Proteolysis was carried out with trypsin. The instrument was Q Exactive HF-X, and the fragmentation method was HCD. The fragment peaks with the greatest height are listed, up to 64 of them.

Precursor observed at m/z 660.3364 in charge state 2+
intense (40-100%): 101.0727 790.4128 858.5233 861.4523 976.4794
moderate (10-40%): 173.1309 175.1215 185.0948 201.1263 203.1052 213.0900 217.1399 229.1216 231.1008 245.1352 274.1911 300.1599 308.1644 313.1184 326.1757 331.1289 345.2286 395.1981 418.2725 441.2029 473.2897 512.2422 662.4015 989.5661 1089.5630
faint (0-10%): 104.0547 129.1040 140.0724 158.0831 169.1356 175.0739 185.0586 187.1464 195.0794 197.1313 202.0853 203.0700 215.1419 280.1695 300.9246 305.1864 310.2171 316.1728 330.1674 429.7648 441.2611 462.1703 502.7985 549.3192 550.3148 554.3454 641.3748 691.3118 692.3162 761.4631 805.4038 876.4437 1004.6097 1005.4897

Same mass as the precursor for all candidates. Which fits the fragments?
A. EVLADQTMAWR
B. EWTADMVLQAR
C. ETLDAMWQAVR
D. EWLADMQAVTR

Answer: C
Number of matched b and y ions: 2 for A, 1 for B, 9 for C and 1 for D.

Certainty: confident, 99%
Identified fragments:
- 175.1215: y1 +R
- 274.1911: y2 +V
- 345.2286: y3 +A
- 473.2897: y4 +Q
- 790.4128: y6 +MW
- 861.4523: y7 +A
- 976.4794: y8 +D
- 1089.5630: y9 +L
- 231.1008: b2 +ET
- 213.0900: b2-H2O
- 326.1757: b3-H2O
- 441.2029: b4-H2O
- 512.2422: b5-H2O
- 203.1052: a2
- 187.1464: internal TL-CO
- 197.1313: internal TL-H2O
- 201.1263: internal LD-CO
- 215.1419: internal TL
- 229.1216: internal LD
- 300.1599: internal LDA
- 330.1674: internal TLD
- 101.0727: imm. Q
- 104.0547: imm. M